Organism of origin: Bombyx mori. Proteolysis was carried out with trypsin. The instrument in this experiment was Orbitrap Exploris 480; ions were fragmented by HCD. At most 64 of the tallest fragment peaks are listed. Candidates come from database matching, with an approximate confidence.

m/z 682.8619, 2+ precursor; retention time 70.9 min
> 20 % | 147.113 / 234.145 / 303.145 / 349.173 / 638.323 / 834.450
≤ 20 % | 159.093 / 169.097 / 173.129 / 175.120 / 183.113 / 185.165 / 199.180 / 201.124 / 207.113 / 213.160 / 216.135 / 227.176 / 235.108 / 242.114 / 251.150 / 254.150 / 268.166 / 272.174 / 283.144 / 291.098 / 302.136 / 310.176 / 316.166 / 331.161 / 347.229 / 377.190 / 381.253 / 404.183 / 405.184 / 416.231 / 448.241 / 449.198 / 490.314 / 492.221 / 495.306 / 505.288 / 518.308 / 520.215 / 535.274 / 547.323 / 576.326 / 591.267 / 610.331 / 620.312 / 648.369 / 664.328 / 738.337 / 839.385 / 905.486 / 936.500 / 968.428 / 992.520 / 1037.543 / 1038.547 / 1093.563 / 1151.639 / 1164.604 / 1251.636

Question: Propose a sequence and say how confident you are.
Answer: LSATSAWTATTVR [99%]

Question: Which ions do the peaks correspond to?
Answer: 175.120 -> y1, 547.323 -> y5, 648.369 -> y6, 834.450 -> y7, 905.486 -> y8, 992.520 -> y9, 1093.563 -> y10, 1164.604 -> y11, 1251.636 -> y12, 201.124 -> b2, 183.113 -> b2-H2O, 254.150 -> b3-H2O, 173.129 -> a2, 159.093 -> Imm-W